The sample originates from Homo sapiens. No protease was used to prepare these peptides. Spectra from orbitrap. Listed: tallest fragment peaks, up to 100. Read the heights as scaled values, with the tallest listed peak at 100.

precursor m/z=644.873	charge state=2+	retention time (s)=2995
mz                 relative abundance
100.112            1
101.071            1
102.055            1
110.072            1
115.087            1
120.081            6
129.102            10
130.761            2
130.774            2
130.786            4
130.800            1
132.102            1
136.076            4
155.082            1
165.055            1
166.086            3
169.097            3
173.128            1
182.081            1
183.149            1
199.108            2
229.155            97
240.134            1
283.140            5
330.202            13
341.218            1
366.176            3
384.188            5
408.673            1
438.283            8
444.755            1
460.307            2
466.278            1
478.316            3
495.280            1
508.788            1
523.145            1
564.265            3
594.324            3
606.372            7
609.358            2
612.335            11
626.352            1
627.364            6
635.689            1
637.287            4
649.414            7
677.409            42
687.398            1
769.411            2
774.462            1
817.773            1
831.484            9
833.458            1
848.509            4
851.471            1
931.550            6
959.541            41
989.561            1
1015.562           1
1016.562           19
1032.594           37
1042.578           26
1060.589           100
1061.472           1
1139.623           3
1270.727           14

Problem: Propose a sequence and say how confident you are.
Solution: {"APLRPAAPGQTPL": 0.99}

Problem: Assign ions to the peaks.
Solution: 132.10 [y1], 229.16 [y2], 330.20 [y3], 612.34 [y6], 609.36 [y12++], 169.10 [b2], 438.28 [b4], 606.37 [b6], 677.41 [b7], 774.46 [b8], 831.48 [b9], 959.54 [b10], 1060.59 [b11], 594.32 [y6-H2O], 833.46 [y9-H2O], 989.56 [y10-H2O], 495.28 [y10-H2O++], 1042.58 [b11-H2O], 1139.62 [b12-H2O], 649.41 [a7], 931.55 [a10], 1032.59 [a11], 155.08 [internal-PG], 199.11 [internal-TP], 240.13 [internal-PAA], 283.14 [internal-PGQ], 384.19 [internal-PGQT], 101.07 [immonium Q]

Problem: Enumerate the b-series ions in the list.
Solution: b2, b4, b6, b7, b8, b9, b10 and b11.

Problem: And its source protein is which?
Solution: Proline-rich nuclear receptor coactivator 1 (PNRC1, Q12796), residues 165 to 177.

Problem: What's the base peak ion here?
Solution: The ion observed at m/z 1060.589 is b11. It represents the first 11 residues (APLRPAAPGQT), charge 1+.